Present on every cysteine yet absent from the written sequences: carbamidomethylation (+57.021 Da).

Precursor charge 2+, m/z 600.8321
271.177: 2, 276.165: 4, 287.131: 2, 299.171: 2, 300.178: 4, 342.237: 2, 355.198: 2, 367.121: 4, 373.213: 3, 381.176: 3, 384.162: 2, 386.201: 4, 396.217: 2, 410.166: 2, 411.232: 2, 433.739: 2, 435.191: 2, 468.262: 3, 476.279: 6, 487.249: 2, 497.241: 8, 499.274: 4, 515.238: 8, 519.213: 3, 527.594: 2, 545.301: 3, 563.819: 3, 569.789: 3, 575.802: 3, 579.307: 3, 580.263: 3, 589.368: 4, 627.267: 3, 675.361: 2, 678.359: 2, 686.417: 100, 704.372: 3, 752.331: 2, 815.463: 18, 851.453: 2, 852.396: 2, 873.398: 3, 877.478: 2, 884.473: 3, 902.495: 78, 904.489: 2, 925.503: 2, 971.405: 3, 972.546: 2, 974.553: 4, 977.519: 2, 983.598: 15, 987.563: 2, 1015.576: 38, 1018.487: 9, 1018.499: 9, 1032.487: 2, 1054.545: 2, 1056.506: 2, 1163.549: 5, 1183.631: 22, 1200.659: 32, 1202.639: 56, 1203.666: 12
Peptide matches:
* GQISEPLK(lac)TR (0.90)
Mods: lactylation on K8 | Explained intensity: 58% | Bonds covered: 7 of 9 | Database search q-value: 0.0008 | Protein: Hexokinase-1 (Hk1, P17710) | Position in protein: 826-835 | Precursor neutral mass: 1199.650 Da
Ions assigned:
  271.18 a3
  276.17 y2
  299.17 b3
  386.20 b4
  476.28 y3
  487.25 a5
  497.24 b5-H2O
  515.24 b5
  563.82 y9-NH3²⁺
  589.37 y4
  686.42 y5
  815.46 y6
  884.47 y7-H2O
  902.50 y7
  925.50 b8
  1015.58 y8
  1200.66 prec

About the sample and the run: Species of origin: Mus musculus. Sample conditions: material: kidney. Digestion of the proteins employed trypsin. The experiment used timsTOF Pro as its mass spectrometer. Fragment m/z values are singly charged equivalents where a charge could be assigned, and as recorded otherwise.